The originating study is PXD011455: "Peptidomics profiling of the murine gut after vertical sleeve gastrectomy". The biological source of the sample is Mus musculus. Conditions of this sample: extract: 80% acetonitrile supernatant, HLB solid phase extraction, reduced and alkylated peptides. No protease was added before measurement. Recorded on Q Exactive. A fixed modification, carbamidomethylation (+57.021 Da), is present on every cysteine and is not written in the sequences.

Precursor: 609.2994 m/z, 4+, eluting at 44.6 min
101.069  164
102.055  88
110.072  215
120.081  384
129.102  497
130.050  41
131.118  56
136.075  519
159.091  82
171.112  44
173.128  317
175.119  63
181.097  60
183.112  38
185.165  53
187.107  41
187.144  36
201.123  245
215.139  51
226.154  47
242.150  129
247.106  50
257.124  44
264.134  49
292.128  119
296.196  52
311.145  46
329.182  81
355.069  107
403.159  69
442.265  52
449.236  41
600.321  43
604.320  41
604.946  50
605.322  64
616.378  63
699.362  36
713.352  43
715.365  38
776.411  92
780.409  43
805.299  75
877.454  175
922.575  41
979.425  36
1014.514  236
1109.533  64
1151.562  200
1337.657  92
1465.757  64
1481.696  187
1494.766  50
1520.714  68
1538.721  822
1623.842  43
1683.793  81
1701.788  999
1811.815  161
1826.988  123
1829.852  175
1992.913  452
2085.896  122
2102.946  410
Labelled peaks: 101.069: imm(Q) | 110.072: imm(H) | 136.075: imm(Y) | 159.091: imm(W) | 173.128: a2 | 175.119: y1 | 183.112: b2-H2O | 187.144: TL-CO internal | 201.123: b2 | 215.139: TL internal | 242.150: LQ internal | 264.134: QY-CO internal | 292.128: QY internal | 296.196: b3-H2O | 329.182: SLQ internal | 442.265: b4 | 605.322: b5 | 616.378: y6 | 776.411: y7 | 877.454: y8 | 1014.514: y9 | 1151.562: y10 | 1337.657: y11 | 1481.696: y13 | 1520.714: y14-H2O | 1538.721: y14 | 1683.793: y15-H2O | 1701.788: y15 | 1829.852: y16 | 1992.913: y17 | 2102.946: y18-H2O
Top candidate: ISLQYQYGGSWHHTCGGTLIR
Reliability: 0.99
Lower-ranked matches: none found
Modifications: only the fixed ones; Molecular formula: C108H160N32O31S; Calculated mass: 2433.1648 Da; Intensity explained: 70%; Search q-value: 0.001; Measured neutral mass: 2433.168 Da